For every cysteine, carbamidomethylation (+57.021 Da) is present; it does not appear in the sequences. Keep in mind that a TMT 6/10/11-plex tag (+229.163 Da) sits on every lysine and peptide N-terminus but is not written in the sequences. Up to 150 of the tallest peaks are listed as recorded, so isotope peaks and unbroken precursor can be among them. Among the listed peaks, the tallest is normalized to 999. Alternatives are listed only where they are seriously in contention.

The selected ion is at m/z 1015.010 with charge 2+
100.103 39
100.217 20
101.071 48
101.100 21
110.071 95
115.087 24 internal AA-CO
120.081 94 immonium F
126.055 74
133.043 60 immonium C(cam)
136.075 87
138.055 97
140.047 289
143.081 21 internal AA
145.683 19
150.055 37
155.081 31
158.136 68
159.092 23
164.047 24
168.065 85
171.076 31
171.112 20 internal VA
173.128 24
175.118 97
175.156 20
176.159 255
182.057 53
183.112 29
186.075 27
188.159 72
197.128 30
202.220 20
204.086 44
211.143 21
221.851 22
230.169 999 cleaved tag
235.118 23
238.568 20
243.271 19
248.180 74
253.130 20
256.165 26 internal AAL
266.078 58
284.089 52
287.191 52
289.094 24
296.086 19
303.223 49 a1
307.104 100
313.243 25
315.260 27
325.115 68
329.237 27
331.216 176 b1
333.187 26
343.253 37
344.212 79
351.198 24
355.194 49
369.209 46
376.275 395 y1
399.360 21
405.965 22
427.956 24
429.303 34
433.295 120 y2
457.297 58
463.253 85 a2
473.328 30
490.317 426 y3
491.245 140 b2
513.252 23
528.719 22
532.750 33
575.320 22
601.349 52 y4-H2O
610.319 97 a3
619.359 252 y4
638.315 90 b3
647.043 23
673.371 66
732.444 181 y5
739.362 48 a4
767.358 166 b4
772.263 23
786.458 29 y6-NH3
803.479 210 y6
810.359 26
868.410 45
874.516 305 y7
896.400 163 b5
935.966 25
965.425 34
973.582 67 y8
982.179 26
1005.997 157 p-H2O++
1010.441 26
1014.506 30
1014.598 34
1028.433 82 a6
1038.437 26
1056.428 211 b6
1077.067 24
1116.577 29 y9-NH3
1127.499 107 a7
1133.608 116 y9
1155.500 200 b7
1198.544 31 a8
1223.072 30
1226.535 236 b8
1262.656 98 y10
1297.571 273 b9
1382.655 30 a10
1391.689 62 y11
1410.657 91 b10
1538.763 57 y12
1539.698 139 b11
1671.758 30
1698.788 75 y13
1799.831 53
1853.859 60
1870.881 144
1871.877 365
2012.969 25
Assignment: TCFEECVAALEGGK
Chance of being right: 0.99
Not ruled out: -
Mods: only the fixed ones; Bonds covered: 13 of 13; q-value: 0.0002; Protein match: cystathionine gamma-lyase (NEMVEDRAFT_v1g184363, A7S143); Position in protein: 66-79; Organism: Nematostella vectensis

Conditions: Sample: Nematostella vectensis. Conditions of this sample: material: decellularized mesoglea (extracellular matrix). Proteins were digested with trypsin. The data come from Q Exactive.